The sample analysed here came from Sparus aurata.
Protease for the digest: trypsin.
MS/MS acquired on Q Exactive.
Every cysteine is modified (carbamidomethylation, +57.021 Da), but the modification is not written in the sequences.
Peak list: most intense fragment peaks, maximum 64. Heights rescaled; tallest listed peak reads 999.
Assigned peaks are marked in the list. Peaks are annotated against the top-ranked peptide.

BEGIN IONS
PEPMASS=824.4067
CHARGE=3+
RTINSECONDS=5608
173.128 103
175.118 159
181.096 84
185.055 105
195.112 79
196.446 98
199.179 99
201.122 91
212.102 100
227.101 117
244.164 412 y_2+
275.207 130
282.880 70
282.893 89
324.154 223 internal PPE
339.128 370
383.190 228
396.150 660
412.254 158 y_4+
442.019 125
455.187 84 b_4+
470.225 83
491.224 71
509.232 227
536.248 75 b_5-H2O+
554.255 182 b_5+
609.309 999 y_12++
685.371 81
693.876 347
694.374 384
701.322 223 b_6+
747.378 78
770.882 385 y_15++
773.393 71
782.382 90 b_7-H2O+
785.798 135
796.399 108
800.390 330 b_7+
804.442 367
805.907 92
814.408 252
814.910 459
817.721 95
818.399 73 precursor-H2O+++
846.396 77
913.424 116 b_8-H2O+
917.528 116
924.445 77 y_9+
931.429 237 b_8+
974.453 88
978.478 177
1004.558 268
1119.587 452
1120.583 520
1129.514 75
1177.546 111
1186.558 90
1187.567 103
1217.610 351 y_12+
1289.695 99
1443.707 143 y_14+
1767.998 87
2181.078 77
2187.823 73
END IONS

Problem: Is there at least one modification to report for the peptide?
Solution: No, none.

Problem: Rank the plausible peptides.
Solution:
1) SEHTVFVMPPEPPVNDGPEPAPK | probable, 90%

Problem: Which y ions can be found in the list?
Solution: y2, y4, y9, y12, y14 and y15.

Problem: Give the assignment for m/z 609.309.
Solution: The peak at m/z 609.309 is the ion y_12++, which here means the last 12 residues (PPVNDGPEPAPK), charge 2+.